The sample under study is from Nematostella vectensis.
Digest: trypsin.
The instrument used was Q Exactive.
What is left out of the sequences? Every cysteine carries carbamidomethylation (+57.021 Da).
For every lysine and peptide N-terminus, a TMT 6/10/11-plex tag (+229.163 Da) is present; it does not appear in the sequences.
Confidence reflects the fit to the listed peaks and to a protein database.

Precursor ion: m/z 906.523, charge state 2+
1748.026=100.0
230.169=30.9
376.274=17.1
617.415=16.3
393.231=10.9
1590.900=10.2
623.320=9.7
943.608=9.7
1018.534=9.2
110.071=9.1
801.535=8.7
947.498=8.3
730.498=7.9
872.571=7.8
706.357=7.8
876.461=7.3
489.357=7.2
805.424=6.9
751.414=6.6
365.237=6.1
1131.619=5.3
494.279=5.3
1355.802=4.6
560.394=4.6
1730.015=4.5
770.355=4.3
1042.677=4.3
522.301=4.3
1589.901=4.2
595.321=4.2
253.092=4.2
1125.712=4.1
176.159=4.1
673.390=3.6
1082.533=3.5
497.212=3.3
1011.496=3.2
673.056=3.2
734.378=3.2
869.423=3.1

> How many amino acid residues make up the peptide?
Residues: 13.

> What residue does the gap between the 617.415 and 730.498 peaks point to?
Gap of 113.083 observed, consistent with residue mass 113.084 for leucine or isoleucine (L/I).

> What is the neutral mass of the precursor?
The neutral mass is 1811.031 Da, from (m/z − 1.00728) × 2.

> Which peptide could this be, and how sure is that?
YTEM[Oxidation]VAAAIGALK, probability 99%

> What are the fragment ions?
230.169 [cleaved tag], 365.237 [a1], 376.274 [y1], 393.231 [b1], 489.357 [y2], 494.279 [b2], 560.394 [y3], 595.321 [a3], 617.415 [y4], 623.320 [b3], 706.357 [b4-CH4SO], 730.498 [y5], 770.355 [b4], 801.535 [y6], 805.424 [b5-CH4SO], 869.423 [b5], 872.571 [y7], 876.461 [b6-CH4SO], 943.608 [y8], 947.498 [b7-CH4SO], 1011.496 [b7], 1018.534 [b8-CH4SO], 1042.677 [y9], 1082.533 [b8], 1125.712 [y10-CH4SO], 1131.619 [b9-CH4SO], 1355.802 [y12-CH4SO]

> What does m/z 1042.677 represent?
The peak at m/z 1042.677 is the ion y9, which here means the last 9 residues (VAAAIGALK), charge 1+.

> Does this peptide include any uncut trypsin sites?
No.

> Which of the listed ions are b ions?
b1, b2, b3, b4, b5, b7 and b8.

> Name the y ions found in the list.
y1, y2, y3, y4, y5, y6, y7, y8 and y9.